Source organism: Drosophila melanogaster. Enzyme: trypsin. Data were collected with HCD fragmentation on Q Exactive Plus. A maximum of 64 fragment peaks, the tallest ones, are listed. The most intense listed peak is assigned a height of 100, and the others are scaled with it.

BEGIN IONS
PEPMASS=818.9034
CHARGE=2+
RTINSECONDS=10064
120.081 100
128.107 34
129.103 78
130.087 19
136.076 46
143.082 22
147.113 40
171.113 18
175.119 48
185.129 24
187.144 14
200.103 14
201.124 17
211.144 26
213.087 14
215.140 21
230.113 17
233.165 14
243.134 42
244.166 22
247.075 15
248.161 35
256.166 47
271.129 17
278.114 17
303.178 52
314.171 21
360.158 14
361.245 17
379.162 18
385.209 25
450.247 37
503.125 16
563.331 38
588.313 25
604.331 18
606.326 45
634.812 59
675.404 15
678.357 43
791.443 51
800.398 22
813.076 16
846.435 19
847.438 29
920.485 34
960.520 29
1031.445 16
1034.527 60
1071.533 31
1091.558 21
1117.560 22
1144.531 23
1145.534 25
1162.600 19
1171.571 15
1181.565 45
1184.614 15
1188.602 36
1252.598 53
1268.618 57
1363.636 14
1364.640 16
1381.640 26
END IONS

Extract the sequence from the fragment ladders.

The precursor at m/z 818.9034 with charge 2+ has a neutral mass of 1635.792 Da.

y series, read from the C-terminus, beginning at water plus a proton (19.018):
y1 175.119: +156.101 = R
y 303.178: +128.059 = a mass that would fit Q, or A + G
y 450.247: +147.069 = F
y 563.331: +113.084 = L/I
y 678.357: +115.026 = D
y 791.443: +113.086 = L/I
y 920.485: +129.042 = E
y 1034.527: +114.042 = N
y 1181.565: +147.038 = M(+15.99)
y 1252.598: +71.033 = A
y 1381.640: +129.042 = E
From the last y ion to the whole peptide (MH+): 255.16 = a mass that would fit R + V

Starting from a proton (1.007), the b series reads from the N-terminus:
b2 143.082: +142.075 = a mass that would fit A + A
b3 256.166: +113.084 = L/I
b4 385.209: +129.043 = E

Combined: <gap 142.075>LEAM[Oxidation]NELDLF<gap 128.059>R. These steps give only the mass of each gap. Mass does not tell L from I, so L stands for either.

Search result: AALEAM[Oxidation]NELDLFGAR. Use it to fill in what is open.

The gap of 142.075 is AA, calculated 142.074.
The gap of 128.059 is GA, calculated 128.059.
Total: 1635.793 Da calculated, 1635.792 Da from the precursor.

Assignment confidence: firm
Matched peaks:
- y1, 175.119
- y3, 303.178
- y4, 450.247
- y5, 563.331
- y6, 678.357
- y7, 791.443
- y8, 920.485
- y9, 1034.527
- y10, 1181.565
- y11, 1252.598
- y12, 1381.640
- b2, 143.082
- b3, 256.166
- b4, 385.209
- y10-CH4SO, 1117.560
- y11-CH4SO, 1188.602
- y12-H2O, 1363.636
- int ALE, 314.171
- imm(F), 120.081
- y12-H2O 13C, 1364.640